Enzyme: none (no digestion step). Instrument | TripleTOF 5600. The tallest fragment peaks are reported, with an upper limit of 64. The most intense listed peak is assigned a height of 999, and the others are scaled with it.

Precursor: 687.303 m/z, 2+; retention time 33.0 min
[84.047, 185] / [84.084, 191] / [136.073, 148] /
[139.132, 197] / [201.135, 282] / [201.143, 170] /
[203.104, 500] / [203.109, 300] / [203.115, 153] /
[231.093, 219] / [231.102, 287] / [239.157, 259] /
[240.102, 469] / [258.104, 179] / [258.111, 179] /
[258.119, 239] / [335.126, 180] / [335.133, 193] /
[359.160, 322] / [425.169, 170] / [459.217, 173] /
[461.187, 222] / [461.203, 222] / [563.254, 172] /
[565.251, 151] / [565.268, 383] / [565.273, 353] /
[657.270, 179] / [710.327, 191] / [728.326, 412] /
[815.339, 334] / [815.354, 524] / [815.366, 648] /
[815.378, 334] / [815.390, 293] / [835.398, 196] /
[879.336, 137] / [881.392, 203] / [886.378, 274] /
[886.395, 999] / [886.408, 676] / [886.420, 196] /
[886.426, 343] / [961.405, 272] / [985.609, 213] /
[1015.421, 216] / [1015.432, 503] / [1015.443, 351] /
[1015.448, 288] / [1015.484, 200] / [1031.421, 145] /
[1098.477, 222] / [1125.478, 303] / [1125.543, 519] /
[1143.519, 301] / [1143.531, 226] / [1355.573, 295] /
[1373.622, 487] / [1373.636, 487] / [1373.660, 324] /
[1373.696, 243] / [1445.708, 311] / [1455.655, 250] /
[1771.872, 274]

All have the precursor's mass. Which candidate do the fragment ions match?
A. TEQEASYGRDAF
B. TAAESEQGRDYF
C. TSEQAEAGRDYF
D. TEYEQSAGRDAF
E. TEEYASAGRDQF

Chosen: A (TEQEASYGRDAF). In terms of matched b and y ions, the counts are 8 for A, 0 for B, 1 for C, 3 for D and 3 for E.

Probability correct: 99%
Labelled peaks:
136.073 → Imm-Y
203.104 → a2
231.102 → b2
359.160 → b3
563.254 → y10-H2O^2+
565.273 → y5
710.327 → y6-H2O
728.326 → y6
815.366 → y7
886.408 → y8
1015.448 → y9
1125.478 → y10-H2O
1143.519 → y10